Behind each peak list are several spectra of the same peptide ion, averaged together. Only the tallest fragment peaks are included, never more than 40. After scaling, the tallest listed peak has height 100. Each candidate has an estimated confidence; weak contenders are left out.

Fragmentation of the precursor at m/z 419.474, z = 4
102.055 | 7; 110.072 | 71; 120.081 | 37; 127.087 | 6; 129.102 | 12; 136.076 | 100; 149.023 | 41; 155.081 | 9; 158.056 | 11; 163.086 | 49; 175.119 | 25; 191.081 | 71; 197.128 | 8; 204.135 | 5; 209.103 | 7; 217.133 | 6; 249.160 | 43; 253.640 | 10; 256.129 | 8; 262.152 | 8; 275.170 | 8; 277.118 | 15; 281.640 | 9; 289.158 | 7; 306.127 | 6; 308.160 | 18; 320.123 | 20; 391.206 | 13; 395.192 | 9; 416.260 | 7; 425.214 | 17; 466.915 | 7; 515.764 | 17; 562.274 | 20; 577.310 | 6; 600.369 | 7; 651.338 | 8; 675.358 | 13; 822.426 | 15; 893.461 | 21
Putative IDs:
1. LYPGTLHAFLHYSR	very strong, 99%
Modified residues: none
Calculated monoisotopic mass: 1673.8678 Da
Share of listed intensity explained: 59%
Source protein: Acetyl esterase (aes, P23872)
Species: Escherichia coli
Order taken from the database: G4-L6
Peak identities:
mz,ion
110.07,imm H
120.08,imm F
127.09,PG-CO internal
136.08,imm Y
155.08,PG internal
175.12,y1
209.10,HA internal
249.16,a2
256.13,PGT internal
262.15,y2
281.64,y4++
391.21,y13++++
425.21,y3
466.92,y12+++
515.76,y8++
562.27,y4
577.31,PGTLHA internal
651.34,y11++
675.36,y5
822.43,y6
893.46,y7

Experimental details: Organism of origin: Escherichia coli. Which fragmentation method? HCD.